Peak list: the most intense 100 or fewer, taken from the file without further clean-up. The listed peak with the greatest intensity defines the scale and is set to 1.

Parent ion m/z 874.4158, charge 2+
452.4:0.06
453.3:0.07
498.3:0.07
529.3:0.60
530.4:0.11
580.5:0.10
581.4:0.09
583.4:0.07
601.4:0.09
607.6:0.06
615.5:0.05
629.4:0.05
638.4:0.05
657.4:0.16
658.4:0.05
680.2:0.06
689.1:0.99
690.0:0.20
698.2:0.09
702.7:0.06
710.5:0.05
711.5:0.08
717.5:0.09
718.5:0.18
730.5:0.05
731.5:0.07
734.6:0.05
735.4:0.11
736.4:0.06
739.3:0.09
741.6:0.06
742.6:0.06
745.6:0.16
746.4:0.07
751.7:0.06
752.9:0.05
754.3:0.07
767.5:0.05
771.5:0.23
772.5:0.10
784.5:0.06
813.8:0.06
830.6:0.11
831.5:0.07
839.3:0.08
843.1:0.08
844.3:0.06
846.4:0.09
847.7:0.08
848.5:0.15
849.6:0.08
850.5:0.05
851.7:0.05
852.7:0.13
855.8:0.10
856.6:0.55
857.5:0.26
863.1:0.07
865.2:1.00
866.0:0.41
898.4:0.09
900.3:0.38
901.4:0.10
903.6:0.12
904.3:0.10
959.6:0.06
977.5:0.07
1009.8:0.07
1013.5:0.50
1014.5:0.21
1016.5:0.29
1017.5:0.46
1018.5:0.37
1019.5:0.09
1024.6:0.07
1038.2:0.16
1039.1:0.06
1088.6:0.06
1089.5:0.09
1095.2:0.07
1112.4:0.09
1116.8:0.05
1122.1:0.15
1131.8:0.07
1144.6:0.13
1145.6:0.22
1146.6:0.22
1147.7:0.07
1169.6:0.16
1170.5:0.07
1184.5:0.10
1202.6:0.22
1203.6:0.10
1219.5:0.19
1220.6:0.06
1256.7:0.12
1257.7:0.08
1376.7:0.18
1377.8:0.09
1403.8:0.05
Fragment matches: y4 = 529.3; y5 +Q = 657.4; y6 +N = 771.5; y7 +E = 900.3; y8 +L = 1013.5; y10 +GV = 1169.6; y11 +S = 1256.7; y12 +F = 1403.8; y13^2+ +T = 752.9; b7 = 735.4; b8 +L = 848.5; b9 +E = 977.5; b11 +NQ = 1219.5; y6-NH3 = 754.3; b9-H2O = 959.6; b11-NH3 = 1202.6; p-H2O^2+ = 865.2; y4 M+1 = 530.4; y5 M+1 = 658.4; b7 M+1 = 736.4; y6 M+1 = 772.5; b8 M+1 = 849.6; y7 M+1 = 901.4; y8 M+1 = 1014.5; y10 M+1 = 1170.5; b11-NH3 M+1 = 1203.6; b11 M+1 = 1220.6; y11 M+1 = 1257.7
Likeliest peptide: QDTFSGVLENQPQER (secure, 99%)
PTMs: none
Explained intensity: 36%
Backbone bonds with an ion: 9 of 14
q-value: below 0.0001
Organism: Magallana gigas
Observed mass: 1746.817 Da

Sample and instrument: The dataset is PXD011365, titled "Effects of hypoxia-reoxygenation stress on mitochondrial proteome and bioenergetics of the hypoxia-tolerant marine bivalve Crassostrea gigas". Sample: Magallana gigas. Digestion of the proteins employed trypsin. MS2 resolution: low (0.5 m/z tolerance).